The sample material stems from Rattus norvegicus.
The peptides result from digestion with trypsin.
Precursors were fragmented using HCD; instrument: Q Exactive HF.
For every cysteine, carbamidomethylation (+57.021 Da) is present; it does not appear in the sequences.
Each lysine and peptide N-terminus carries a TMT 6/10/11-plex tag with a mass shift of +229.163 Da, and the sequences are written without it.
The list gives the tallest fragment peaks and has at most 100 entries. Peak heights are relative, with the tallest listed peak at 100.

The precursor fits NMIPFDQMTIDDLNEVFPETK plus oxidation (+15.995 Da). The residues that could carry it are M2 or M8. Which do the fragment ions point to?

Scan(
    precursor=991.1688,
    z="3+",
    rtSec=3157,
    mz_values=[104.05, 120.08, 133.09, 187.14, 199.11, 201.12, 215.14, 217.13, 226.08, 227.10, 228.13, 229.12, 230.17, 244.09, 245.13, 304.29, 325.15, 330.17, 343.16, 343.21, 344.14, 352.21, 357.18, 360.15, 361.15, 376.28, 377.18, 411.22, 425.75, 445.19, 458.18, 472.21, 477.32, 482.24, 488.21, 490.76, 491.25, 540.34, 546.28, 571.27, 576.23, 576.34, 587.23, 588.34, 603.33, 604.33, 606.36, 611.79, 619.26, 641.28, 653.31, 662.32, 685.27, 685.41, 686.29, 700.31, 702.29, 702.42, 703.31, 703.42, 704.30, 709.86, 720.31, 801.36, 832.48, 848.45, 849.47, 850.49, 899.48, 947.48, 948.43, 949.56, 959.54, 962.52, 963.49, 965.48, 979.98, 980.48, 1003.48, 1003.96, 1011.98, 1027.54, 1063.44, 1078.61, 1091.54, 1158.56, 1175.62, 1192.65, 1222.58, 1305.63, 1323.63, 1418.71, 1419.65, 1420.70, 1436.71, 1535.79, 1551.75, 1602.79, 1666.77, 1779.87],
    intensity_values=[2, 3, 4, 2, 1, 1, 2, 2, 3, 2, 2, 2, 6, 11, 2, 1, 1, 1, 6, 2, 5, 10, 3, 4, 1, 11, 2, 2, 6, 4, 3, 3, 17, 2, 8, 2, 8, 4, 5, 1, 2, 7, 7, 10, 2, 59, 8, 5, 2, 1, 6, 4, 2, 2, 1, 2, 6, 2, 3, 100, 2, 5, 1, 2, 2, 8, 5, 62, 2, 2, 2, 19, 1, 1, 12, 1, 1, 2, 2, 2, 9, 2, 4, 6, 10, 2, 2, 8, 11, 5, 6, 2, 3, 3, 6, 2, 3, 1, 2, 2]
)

The residue carrying it is M2: NM(+15.99)IPFDQMTIDDLNEVFPETK. Ion evidence (b3 at 604.33, b6 at 963.49 and b7 at 1091.54) fits M2, not M8.

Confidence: 99%
Peak identities:
ion	m/z
y4	703.42
y5	850.49
b3	604.33
y6	949.56
y2	477.32
b6	963.49
b8	1222.58
y1	376.28
DQ internal	244.09
b7	1091.54
y4^2	352.21
PFDQ internal	488.21
y8	1192.65
y3	606.36
b2	491.25
b5	848.45
a3	576.34
b9	1323.63
y7	1078.61
whole tag	230.17
b10	1436.71
y5^2	425.75
b9-18	1305.63
IDD internal	344.14
TIDD internal	445.19
PFD internal	360.15
b11	1551.75
DLNE internal	472.21
LNE internal	357.18
immonium F	120.08
y4-18	685.41
y11	1535.79
b12	1666.77
b6-64	899.48
TI internal	215.14
TI-28 internal	187.14
immonium M	104.05
y5-18	832.48
ID internal	229.12
LN internal	228.13
b10-18	1418.71
b13	1779.87
PF-28 internal	217.13
y4-18^2	343.21
b7-64	1027.54
PF internal	245.13
PE internal	227.10
y8-17	1175.62
PFDQM internal	619.26
TID internal	330.17
QMT internal	361.15
ID-28 internal	201.12
PFDQMT internal	720.31